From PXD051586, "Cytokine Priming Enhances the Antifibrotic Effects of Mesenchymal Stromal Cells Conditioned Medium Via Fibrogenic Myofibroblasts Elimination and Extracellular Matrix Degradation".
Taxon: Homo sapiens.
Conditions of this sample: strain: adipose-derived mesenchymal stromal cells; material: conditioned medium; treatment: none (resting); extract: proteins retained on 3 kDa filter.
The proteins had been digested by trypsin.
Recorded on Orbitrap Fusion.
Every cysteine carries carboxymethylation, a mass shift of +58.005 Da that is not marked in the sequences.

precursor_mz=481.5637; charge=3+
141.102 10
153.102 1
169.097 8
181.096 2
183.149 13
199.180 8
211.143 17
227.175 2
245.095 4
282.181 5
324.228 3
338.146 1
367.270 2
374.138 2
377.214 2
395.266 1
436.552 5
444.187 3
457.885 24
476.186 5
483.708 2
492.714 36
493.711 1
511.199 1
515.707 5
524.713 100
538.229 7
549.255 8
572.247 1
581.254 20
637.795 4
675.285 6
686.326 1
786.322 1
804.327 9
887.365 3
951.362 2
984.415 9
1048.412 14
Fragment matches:
m/z 377.214: y3 +TTR
m/z 538.229: y4 +C
m/z 675.285: y5 +H
m/z 338.146: y5++
m/z 804.327: y6 +E
m/z 951.362: y7 +M[+15.9949]
m/z 476.186: y7++
m/z 1048.412: y8 +P
m/z 524.713: y8++
m/z 581.254: y9++ +I
m/z 637.795: y10++ +L
m/z 686.326: y11++ +P
m/z 457.885: y11+++
m/z 169.097: b2 +AP
m/z 282.181: b3 +L
m/z 395.266: b4 +I
m/z 786.322: y6-H2O
m/z 887.365: y7-CH4SO
m/z 444.187: y7-CH4SO++
m/z 984.415: y8-CH4SO
m/z 492.714: y8-CH4SO++
m/z 515.707: y8-H2O++
m/z 549.255: y9-CH4SO++
m/z 572.247: y9-H2O++
m/z 141.102: a2
m/z 367.270: a4
m/z 183.149: int(PL-CO)
m/z 199.180: int(LI-CO)
m/z 211.143: int(PL)
m/z 227.175: int(LI)
m/z 245.095: int(PM[+15.9949])
m/z 324.228: int(PLI)
m/z 374.138: int(PM[+15.9949]E)
m/z 511.199: int(PM[+15.9949]EH)
Assignment: APLIPM[+15.9949]EHCTTR (0.99)
PTMs: oxidation on M6 | Elemental formula: C60H99N17O20S2 | Calculated monoisotopic mass: 1441.6694 Da | Backbone bonds with an ion: 9 of 11 | From protein: SPARC (SPARC, P09486) | Order not shown by the fragments: T10-R12